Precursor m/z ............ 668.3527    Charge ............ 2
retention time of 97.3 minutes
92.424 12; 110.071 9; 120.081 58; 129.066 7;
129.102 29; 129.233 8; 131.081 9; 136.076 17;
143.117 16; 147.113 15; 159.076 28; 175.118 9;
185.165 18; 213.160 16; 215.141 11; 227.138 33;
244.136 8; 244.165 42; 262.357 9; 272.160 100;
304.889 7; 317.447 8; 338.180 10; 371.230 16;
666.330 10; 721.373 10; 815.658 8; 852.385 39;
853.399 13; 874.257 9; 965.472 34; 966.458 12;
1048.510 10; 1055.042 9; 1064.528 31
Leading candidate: SAIVIDAGMSFPK
Estimated probability: 0.99
Mods: none
Formula: C60H98N14O18S
Theoretical neutral mass: 1334.6904 Da
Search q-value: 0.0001
Protein: Ribonuclease J (rnj, P56185)
Explained peaks:
92.424 12 = ?; 110.071 9 = ?; 120.081 58 = immonium F; 129.066 7 = int AG;
129.102 29 = y(1)-H2O; 129.233 8 = ?; 131.081 9 = a(2); 136.076 17 = ?;
143.117 16 = ?; 147.113 15 = y(1); 159.076 28 = b(2); 175.118 9 = ?;
185.165 18 = int IV-CO; 213.160 16 = int IV; 215.141 11 = ?; 227.138 33 = y(2)-NH3;
244.136 8 = ?; 244.165 42 = y(2); 262.357 9 = ?; 272.160 100 = b(3);
304.889 7 = ?; 317.447 8 = ?; 338.180 10 = ?; 371.230 16 = b(4);
666.330 10 = y(6); 721.373 10 = ?; 815.658 8 = ?; 852.385 39 = y(8);
853.399 13 = ?; 874.257 9 = ?; 965.472 34 = y(9); 966.458 12 = ?;
1048.510 10 = ?; 1055.042 9 = ?; 1064.528 31 = y(10)

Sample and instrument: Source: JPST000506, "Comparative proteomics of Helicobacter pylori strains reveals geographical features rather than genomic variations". Experimental condition: organism: Helicobacter pylori. The proteins were cleaved with trypsin.